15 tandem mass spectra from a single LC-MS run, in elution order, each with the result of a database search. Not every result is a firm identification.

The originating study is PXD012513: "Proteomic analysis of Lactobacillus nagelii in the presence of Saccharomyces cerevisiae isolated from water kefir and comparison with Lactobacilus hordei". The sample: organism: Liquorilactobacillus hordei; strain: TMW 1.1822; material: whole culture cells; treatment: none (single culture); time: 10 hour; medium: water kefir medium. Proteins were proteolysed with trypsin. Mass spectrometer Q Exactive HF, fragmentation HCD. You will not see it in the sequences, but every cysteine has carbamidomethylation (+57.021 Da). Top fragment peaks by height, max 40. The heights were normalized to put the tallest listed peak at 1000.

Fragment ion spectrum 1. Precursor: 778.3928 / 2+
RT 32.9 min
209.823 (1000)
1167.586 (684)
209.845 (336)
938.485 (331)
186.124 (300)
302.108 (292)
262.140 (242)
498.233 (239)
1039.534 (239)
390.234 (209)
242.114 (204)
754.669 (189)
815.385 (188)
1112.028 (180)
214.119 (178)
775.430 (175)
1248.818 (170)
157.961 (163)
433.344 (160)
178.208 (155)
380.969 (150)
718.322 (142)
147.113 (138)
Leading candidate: TGTQGATYANSIKDK picked at isotope +1 (more likely than not); TGTQGATYANSLKDK picked at isotope +1 (less likely)
Neutral mass: 1554.771 Da (M+1 peak)
Peak identities (best match): y1 at 147.113 | b3-H2O at 242.114 | y2 at 262.140 | y3 at 390.234 | b6-H2O at 498.233 | y7 at 775.430 | y8 at 938.485 | y9 at 1039.534

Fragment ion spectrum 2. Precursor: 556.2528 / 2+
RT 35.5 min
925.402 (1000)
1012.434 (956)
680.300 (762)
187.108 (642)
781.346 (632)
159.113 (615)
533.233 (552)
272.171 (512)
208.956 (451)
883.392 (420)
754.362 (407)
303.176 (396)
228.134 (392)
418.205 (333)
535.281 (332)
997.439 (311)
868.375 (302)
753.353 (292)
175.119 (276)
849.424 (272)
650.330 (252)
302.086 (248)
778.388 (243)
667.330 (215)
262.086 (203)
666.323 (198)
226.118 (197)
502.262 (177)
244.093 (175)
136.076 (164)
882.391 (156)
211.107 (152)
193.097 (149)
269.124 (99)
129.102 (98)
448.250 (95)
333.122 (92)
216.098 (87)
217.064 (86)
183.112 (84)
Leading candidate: M[Oxidation]NAQ[Deamidated]FTEPR picked at isotope +1 (about even)
Neutral mass: 1110.491 Da (M+1 peak)
Peak identities: y1 at 175.119 | b2 at 262.086 | b3-CH4SO at 269.124 | y2 at 272.171 | b3 at 333.122 | y4 at 502.262

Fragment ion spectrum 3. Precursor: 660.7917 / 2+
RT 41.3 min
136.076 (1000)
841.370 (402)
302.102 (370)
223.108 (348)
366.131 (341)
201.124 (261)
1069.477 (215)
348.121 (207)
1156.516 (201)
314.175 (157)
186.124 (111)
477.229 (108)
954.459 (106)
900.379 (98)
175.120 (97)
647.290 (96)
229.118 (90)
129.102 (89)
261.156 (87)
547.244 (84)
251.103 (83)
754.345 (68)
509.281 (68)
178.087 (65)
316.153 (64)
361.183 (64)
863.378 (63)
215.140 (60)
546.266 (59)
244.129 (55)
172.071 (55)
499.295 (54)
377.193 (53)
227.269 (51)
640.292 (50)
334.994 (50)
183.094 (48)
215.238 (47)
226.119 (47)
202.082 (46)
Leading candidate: YSDLSNYSENK picked at isotope +1 (almost certain)
Molecular formula: C56H82N14O23 | Intensity explained: 68% | Bond coverage: 8 of 10 | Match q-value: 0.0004 | From protein: NTP pyrophosphohydrolase MazG-like domain-containing protein (BSQ49_05330, A0A3S6QPR6) | Neutral mass: 1319.569 Da (M+1 peak)
Peak identities: y1-H2O at 129.102 | Imm-Y at 136.076 | int LS at 201.124 | int SN at 202.082 | a2 at 223.108 | int DL at 229.118 | y2-NH3 at 244.129 | b2 at 251.103 | y2 at 261.156 | int SDL at 316.153 | b3-H2O at 348.121 | b3 at 366.131 | y4 at 477.229 | y5 at 640.292 | y6 at 754.345 | y7 at 841.370 | y8 at 954.459 | y9 at 1069.477 | y10 at 1156.516

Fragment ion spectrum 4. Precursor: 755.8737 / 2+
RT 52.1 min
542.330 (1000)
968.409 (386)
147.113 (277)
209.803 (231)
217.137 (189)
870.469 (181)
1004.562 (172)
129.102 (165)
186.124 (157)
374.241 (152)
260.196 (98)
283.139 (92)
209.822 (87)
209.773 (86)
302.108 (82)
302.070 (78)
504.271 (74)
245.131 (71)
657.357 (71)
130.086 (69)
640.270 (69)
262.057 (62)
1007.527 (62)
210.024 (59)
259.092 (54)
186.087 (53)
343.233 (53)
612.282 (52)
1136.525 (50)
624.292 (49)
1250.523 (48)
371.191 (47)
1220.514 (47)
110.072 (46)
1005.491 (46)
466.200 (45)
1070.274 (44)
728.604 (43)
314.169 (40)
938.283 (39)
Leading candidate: MLEEHNVDPANLK picked at isotope +1 (almost certain)
Molecular formula: C64H104N18O22S | Intensity explained: 70% | Bond coverage: 8 of 12 | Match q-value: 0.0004 | From protein: 6-phospho-beta-glucosidase (BSQ49_04165, A0A3Q8CLN6) | Neutral mass: 1509.733 Da (M+1 peak)
Peak identities: Imm-H at 110.072 | y1-H2O at 129.102 | y1-NH3 at 130.086 | y1 at 147.113 | int AN at 186.087 | a2 at 217.137 | b2 at 245.131 | int EE at 259.092 | y2 at 260.196 | int PAN at 283.139 | y3 at 374.241 | y9 2+ at 504.271 | y5 at 542.330 | a5 at 612.282 | y11-H2O 2+ at 624.292 | b5 at 640.270 | y6 at 657.357 | y8 at 870.469 | b8 at 968.409 | y9 at 1007.527 | b10 at 1136.525 | b11 at 1250.523

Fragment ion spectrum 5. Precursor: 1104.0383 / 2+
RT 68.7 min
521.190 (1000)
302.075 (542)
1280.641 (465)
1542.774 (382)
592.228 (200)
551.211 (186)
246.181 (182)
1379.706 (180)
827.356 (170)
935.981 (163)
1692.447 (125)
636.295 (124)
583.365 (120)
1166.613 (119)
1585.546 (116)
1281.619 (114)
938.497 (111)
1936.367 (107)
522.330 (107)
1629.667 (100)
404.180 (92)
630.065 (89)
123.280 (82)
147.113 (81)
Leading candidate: GYDSAGIYVNSQDGKEYLVK picked at isotope +1 (highly likely)
Molecular formula: C98H148N24O34 | Intensity explained: 41% | Bond coverage: 9 of 19 | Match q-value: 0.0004 | From protein: Glutamine--fructose-6-phosphate aminotransferase [isomerizing] (glmS, A0A3S6QRI9) | Neutral mass: 2206.062 Da (M+1 peak)
Peak identities: y1 at 147.113 | y2 at 246.181 | y4 at 522.330 | b6 at 551.211 | b8 at 827.356 | y17 2+ at 935.981 | y10 at 1166.613 | y11 at 1280.641 | y12 at 1379.706 | y13 at 1542.774

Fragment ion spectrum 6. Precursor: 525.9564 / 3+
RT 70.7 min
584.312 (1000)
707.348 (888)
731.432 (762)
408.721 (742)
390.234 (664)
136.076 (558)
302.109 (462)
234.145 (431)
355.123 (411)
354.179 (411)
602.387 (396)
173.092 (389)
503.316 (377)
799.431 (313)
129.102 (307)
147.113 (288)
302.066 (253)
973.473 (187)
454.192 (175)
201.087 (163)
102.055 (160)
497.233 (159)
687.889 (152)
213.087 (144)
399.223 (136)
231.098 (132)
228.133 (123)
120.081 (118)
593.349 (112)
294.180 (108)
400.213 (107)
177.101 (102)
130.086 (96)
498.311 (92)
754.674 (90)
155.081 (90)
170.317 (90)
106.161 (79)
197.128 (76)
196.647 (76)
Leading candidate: AEIRNPYEVLGVSK picked at isotope +1 (almost certain)
Molecular formula: C70H115N19O22 | Intensity explained: 53% | Bond coverage: 8 of 13 | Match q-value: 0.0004 | From protein: Chaperone protein DnaJ (dnaJ, A0A3S6QPG2) | Neutral mass: 1574.847 Da (M+1 peak)
Peak identities: Imm-E at 102.055 | y1-H2O at 129.102 | y1-NH3 at 130.086 | Imm-Y at 136.076 | y1 at 147.113 | a2 at 173.092 | b2 at 201.087 | y2 at 234.145 | y4 at 390.234 | int EVLG at 399.223 | y5 at 503.316 | b5 at 584.312 | y6 at 602.387 | y12 2+ at 687.889 | y7 at 731.432 | b8 at 973.473

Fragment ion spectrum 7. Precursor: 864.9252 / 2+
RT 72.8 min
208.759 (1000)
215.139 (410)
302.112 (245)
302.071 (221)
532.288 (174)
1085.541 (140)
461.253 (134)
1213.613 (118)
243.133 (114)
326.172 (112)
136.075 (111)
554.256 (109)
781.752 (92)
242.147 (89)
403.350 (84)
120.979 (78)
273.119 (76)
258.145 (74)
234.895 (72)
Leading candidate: EITGNGAYYQVAWQK picked at isotope +1 (highly likely)
Molecular formula: C79H114N20O24 | Intensity explained: 46% | Bond coverage: 5 of 14 | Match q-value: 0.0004 | Neutral mass: 1727.836 Da (M+1 peak)
Peak identities: Imm-Y at 136.075 | a2 at 215.139 | b2 at 243.133 | y2-NH3 at 258.145 | int TGN at 273.119 | b3-H2O at 326.172 | y3 at 461.253 | y4 at 532.288 | b6-H2O at 554.256 | y8 at 1085.541 | y10 at 1213.613

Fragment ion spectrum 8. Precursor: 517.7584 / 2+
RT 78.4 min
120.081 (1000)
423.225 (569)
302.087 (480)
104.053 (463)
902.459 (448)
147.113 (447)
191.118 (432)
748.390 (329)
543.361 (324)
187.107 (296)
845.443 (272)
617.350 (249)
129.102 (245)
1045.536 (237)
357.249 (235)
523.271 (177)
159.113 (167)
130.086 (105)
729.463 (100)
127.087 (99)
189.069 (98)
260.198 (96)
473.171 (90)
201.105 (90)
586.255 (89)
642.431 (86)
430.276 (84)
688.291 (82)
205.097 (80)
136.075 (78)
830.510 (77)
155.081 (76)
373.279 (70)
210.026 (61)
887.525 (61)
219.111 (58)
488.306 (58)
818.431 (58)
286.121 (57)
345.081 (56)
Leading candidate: MGPMEDILK picked at isotope +1 (almost certain)
Molecular formula: C44H76N10O14S2 | Intensity explained: 45% | Bond coverage: 8 of 8 | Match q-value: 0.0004 | From protein: Signal recognition particle protein (ffh, A0A3Q8CKH7) | Neutral mass: 1033.502 Da (M+1 peak)
Peak identities: Imm-M at 104.053 | y1-H2O at 129.102 | y1-NH3 at 130.086 | y1 at 147.113 | b2 at 189.069 | y2 at 260.198 | b3 at 286.121 | y3 at 373.279 | y7 2+ at 423.225 | int PMED at 473.171 | y4 at 488.306 | int PMEDI at 586.255 | y5 at 617.350 | y6 at 748.390 | y7 at 845.443 | y8 at 902.459

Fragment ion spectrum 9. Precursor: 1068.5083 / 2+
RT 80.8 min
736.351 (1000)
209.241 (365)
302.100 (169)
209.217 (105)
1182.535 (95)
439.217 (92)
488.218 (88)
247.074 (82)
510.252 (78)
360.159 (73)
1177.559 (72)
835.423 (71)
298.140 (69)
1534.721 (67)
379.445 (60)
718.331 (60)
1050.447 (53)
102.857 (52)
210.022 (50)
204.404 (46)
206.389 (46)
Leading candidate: MDLQLNNENEVVPEAYEK picked at isotope +1 (almost certain)
Molecular formula: C91H143N23O34S | Intensity explained: 63% | Bond coverage: 9 of 17 | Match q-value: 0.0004 | From protein: Glucose-6-phosphate 1-dehydrogenase (zwf, A0A3S6QX85) | Neutral mass: 2135.002 Da (M+1 peak)
Peak identities: b2 at 247.074 | int PEA at 298.140 | b3 at 360.159 | y3 at 439.217 | b4 at 488.218 | y4 at 510.252 | y6-H2O at 718.331 | y6 at 736.351 | y7 at 835.423 | y10 at 1177.559 | y13 at 1534.721

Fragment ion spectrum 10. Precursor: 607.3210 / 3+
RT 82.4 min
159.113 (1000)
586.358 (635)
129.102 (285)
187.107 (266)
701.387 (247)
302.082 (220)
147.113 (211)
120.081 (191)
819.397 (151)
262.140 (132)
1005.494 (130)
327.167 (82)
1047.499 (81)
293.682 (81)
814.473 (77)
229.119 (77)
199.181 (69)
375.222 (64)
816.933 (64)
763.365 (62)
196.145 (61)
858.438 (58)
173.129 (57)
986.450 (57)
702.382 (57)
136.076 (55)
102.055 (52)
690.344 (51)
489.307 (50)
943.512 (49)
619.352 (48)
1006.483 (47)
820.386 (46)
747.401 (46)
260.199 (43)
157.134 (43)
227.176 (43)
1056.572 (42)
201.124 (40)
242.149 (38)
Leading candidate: SVFDKGELEIDPTQIK picked at isotope +1 (almost certain)
Molecular formula: C81H131N19O28 | Intensity explained: 73% | Bond coverage: 9 of 15 | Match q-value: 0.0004 | From protein: UDP-N-acetylglucosamine 1-carboxyvinyltransferase (murA, A0A3S6QMN6) | Neutral mass: 1818.941 Da (M+1 peak)
Peak identities: Imm-E at 102.055 | Imm-F at 120.081 | y1-H2O at 129.102 | y1 at 147.113 | a2 at 159.113 | b2 at 187.107 | int ID-CO at 201.124 | int ID at 229.119 | int QI at 242.149 | y2 at 260.199 | y5 2+ at 293.682 | int PTQ at 327.167 | y4 at 489.307 | y5 at 586.358 | y6 at 701.387 | b7 at 763.365 | y7 at 814.473 | y14 2+ at 816.933 | b8-H2O at 858.438 | y8 at 943.512 | b9 at 1005.494

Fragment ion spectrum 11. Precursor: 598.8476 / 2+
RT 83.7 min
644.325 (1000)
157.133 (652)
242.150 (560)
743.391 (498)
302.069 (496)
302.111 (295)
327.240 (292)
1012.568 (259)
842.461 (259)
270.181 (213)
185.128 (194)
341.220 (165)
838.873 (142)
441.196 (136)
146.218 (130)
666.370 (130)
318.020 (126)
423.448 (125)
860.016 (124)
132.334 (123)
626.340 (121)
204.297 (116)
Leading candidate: ALGLVVPEVN[Deamidated]GK (more likely than not)
Neutral mass: 1195.681 Da
Peak identities: a2 at 157.133 | b2 at 185.128 | b3 at 242.150 | int GLV at 270.181 | int PEVN[Deamidated] at 441.196 | y6 at 644.325 | y7 at 743.391 | y8 at 842.461 | y10 at 1012.568

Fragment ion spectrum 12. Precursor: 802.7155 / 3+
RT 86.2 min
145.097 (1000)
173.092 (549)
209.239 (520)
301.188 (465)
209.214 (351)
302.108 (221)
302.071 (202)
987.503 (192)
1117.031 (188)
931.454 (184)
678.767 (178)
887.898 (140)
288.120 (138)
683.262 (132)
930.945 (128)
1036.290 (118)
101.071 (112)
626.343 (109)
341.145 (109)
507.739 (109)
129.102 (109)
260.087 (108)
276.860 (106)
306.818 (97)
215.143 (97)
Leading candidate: TADGSLSCQFEHTIVITEDGPK picked at isotope +1 (about even)
Neutral mass: 2405.125 Da (M+1 peak)
Peak identities: Imm-Q at 101.071 | y1-H2O at 129.102 | a2 at 145.097 | b2 at 173.092 | int DGS at 260.087 | b3 at 288.120 | y3 at 301.188 | b17 2+ at 930.945 | b17 2+ 13C at 931.454 | y20 2+ at 1117.031

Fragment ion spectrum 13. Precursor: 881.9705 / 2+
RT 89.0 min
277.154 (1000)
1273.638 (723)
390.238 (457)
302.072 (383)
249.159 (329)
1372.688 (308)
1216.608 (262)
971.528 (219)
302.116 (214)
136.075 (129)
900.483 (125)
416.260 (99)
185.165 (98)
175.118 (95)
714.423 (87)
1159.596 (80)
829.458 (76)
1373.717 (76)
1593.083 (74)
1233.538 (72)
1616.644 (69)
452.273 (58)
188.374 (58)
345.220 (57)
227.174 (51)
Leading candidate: YLIVGGGMAADQAVAGIR picked at isotope +1 (almost certain)
Molecular formula: C77H128N22O23S | Intensity explained: 79% | Bond coverage: 12 of 17 | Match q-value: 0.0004 | From protein: Reductase (BSQ49_09130, A0A3S6QQG4) | Neutral mass: 1761.926 Da (M+1 peak)
Peak identities: Imm-Y at 136.075 | y1 at 175.118 | int LI at 227.174 | a2 at 249.159 | b2 at 277.154 | y3 at 345.220 | b3 at 390.238 | y4 at 416.260 | y7 at 714.423 | y8 at 829.458 | y9 at 900.483 | y10 at 971.528 | y12 at 1159.596 | y13 at 1216.608 | y14 at 1273.638 | y15 at 1372.688

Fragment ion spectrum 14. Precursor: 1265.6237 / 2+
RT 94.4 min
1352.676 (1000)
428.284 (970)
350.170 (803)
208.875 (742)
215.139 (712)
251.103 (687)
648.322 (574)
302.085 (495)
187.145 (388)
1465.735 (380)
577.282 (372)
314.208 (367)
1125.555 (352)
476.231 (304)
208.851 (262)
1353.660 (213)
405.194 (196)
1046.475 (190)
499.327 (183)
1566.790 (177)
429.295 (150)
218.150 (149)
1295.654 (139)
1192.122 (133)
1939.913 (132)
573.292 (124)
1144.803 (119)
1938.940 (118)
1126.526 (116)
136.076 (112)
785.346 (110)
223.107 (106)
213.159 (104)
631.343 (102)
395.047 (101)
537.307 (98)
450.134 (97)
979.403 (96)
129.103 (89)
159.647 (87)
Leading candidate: SYVLQGEDATIGGLSYQVATAEEK picked at isotope +1 (almost certain)
Molecular formula: C110H173N27O41 | Intensity explained: 59% | Bond coverage: 12 of 23 | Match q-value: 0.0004 | From protein: LytR family transcriptional regulator (BSQ49_02715, A0A3Q8CBG1) | Neutral mass: 2529.233 Da (M+1 peak)
Peak identities: y1-H2O at 129.103 | Imm-Y at 136.076 | int TI-CO at 187.145 | int VL at 213.159 | int TI at 215.139 | a2 at 223.107 | b2 at 251.103 | b3 at 350.170 | y3 at 405.194 | y4 at 476.231 | b5-H2O at 573.292 | y5 at 577.282 | y6 at 648.322 | b10-H2O at 1046.475 | y10 at 1125.555 | y12 at 1295.654 | y13 at 1352.676 | y14 at 1465.735 | y15 at 1566.790 | y19 at 1938.940

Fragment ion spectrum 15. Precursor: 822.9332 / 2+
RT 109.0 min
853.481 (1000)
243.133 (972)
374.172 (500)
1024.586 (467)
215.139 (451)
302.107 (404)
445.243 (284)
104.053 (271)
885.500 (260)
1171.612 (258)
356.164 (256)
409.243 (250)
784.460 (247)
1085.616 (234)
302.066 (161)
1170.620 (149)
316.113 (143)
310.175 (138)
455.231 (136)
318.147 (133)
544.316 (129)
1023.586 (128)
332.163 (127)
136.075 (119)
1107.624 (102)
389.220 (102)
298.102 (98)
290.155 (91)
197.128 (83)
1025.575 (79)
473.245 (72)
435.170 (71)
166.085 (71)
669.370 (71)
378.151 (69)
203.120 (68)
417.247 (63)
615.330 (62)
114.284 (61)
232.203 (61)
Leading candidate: ELMVM[Oxidation]GIPSFIVYK picked at isotope +2 (almost certain)
Molecular formula: C77H123N15O20S2 | Intensity explained: 65% | Bond coverage: 7 of 13 | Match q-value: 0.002 | From protein: Thiol reductase thioredoxin (BSQ49_07955, A0A3Q8CDR0) | Neutral mass: 1643.852 Da (M+2 peak)
Peak identities: Imm-M at 104.053 | Imm-Y at 136.075 | a2 at 215.139 | b2 at 243.133 | y2 at 310.175 | int M[Oxidation]GI at 318.147 | b3-H2O at 356.164 | b3 at 374.172 | int MVM[Oxidation] at 378.151 | y3 at 409.243 | int MVM[Oxidation]G at 435.170 | a4 at 445.243 | b4-H2O at 455.231 | b4 at 473.245 | y7 at 853.481 | y9 at 1023.586 | y9 13C at 1024.586 | y10 at 1170.620